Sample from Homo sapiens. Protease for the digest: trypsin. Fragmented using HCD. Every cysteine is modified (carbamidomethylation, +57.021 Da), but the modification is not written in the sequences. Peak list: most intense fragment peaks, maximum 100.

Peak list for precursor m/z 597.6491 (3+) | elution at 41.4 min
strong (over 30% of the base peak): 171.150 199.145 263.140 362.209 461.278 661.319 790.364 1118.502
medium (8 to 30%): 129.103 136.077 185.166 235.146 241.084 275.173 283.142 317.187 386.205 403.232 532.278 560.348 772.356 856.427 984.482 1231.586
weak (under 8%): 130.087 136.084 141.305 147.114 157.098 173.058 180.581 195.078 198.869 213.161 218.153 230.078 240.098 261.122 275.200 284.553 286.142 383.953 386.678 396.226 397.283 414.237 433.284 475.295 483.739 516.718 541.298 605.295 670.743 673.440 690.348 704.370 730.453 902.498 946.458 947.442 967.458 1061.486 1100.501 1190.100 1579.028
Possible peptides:
1. VVYVVIGDGVEEEQGAK - 99%
Modifications: none | Elemental formula: C79H127N19O28 | Error: +8.7 ppm | Bonds covered: 15 of 16 | Source protein: Protein phosphatase EYA1 (EYA1, Q99502) | Protein positions: 549-565 | Species: Homo sapiens | Measured neutral mass: 1789.925 Da | Order taken from the database: none
Ions assigned:
y7: 790.36
b3: 362.21
a2: 171.15
b4: 461.28
b2: 199.15
y6: 661.32
internal VY: 263.14
y11: 1118.50
b5: 560.35
internal VY-CO: 235.15
y3: 275.17
imm. Y: 136.08
internal VI-CO: 185.17
y7-H2O: 772.36
y5: 532.28
y4: 403.23
y1-H2O: 129.10
y4-NH3: 386.21
y12: 1231.59
y1: 147.11
internal YVVI: 475.30
a4: 433.28
b9: 902.50
y9: 946.46
internal VI: 213.16
y11-H2O: 1100.50
y10: 1061.49
b6: 673.44
internal GDG: 230.08
b7: 730.45
y7-H2O 2+: 386.68
internal GV: 157.10
y1-NH3: 130.09
y2: 218.15
internal IGD: 286.14
internal GD: 173.06